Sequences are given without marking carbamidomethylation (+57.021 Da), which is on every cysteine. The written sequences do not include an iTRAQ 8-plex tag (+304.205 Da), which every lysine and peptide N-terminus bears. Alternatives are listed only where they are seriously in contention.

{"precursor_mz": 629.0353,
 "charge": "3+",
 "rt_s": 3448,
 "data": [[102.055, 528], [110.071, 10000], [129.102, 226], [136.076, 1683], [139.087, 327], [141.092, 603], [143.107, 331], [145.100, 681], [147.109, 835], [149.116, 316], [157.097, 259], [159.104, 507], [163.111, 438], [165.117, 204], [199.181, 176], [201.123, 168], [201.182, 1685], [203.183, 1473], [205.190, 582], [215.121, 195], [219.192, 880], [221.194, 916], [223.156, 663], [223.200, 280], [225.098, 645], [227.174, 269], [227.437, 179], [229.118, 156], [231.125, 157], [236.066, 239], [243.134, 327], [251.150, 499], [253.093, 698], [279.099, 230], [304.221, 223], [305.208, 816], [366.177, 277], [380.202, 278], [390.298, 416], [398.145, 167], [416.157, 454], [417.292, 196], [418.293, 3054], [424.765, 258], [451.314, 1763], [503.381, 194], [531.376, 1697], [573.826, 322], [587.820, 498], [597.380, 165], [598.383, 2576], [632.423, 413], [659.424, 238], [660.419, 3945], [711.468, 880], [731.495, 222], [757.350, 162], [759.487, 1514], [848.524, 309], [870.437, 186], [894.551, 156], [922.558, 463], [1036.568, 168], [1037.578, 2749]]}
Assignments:
* 451.314 = y1 +K
* 598.383 = y2 +F
* 711.468 = y3 +L
* 848.524 = y4 +H
* 424.765 = y4^2+
* 418.293 = b1 +L
* 531.376 = b2 +L
* 660.419 = b3 +E
* 759.487 = b4 +V
* 922.558 = b5 +Y
* 1037.578 = b6 +D
* 587.820 = b7^2+ +H
* 390.298 = a1
* 503.381 = a2
* 632.423 = a3
* 731.495 = a4
* 894.551 = a5
* 201.123 = internal-EV-CO
* 223.156 = internal-HL-CO
* 225.098 = internal-DH-CO
* 229.118 = internal-EV
* 243.134 = internal-LE
* 251.150 = internal-HL
* 253.093 = internal-DH
* 366.177 = internal-DHL
* 416.157 = internal-YDH
* 102.055 = imm(E)
* 110.071 = imm(H)
* 136.076 = imm(Y)
* 305.208 = cleaved tag
Peptide: LLEVYDHLFK
Reliability: 0.99
Modified residues: only the fixed ones | Formula: C76[13C]14H141N19[15N]2O22 | Precursor error: -6.9 ppm | Explained intensity: 73% | Cleavages seen: 9 of 9 | Protein match: Nuclear pore complex protein Nup155 (NUP155, A0A452EYE3) | Residues: 1299-1308 | Taxon: Capra hircus | Measured neutral mass: 1884.084 Da | Order taken from the database: none

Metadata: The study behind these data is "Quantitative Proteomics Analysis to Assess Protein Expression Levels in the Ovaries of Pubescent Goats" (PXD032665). Taxon: Capra hircus. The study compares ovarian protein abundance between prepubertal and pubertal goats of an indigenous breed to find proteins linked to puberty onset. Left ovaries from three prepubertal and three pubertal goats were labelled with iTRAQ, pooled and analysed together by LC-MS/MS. The sample: strain: Anhui white goat; material: ovary; itraq mix: prepubertal and pubertal ovaries. The sample was digested using trypsin. Analysis was carried out on Q Exactive HF.